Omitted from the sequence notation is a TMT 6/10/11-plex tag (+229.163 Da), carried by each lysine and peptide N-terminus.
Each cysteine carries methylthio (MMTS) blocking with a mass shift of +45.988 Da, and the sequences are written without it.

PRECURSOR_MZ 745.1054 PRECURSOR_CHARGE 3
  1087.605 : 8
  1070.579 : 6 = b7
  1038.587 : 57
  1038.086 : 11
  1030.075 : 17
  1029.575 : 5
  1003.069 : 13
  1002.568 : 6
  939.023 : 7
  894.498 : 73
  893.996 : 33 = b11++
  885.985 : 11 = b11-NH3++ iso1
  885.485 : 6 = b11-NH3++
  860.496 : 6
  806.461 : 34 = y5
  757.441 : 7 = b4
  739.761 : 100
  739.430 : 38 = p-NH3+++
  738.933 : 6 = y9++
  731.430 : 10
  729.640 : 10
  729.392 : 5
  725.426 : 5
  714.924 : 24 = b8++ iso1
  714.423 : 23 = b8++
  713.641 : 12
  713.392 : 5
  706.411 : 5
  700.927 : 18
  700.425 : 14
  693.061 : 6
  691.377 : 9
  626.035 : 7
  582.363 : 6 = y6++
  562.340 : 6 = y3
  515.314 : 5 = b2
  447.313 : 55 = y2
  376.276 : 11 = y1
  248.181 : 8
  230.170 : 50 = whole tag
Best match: ERIEAQNKPFDAK [0.99]
Molecular formula: C91[13C]12H168N23[15N]3O28
Calculated monoisotopic mass: 2232.2835 Da
Intensity explained: 44%
Bond coverage: 7 of 12
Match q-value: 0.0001
Precursor neutral mass: 2232.294 Da
Order not fixed by the main ion series: E1-R2, I3-E4, A5-N7, P9-F10

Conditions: Species of origin: Mus musculus. Experimental condition: strain: C57BL/6J; material: quadriceps muscle; extract: TiO2 phosphopeptide enrichment (acetyl-lysine flow-through); sex: male; mixed groups: young, aged, aged + Corylin, pooled reference. enzyme=trypsin. The instrument was Orbitrap Fusion Lumos.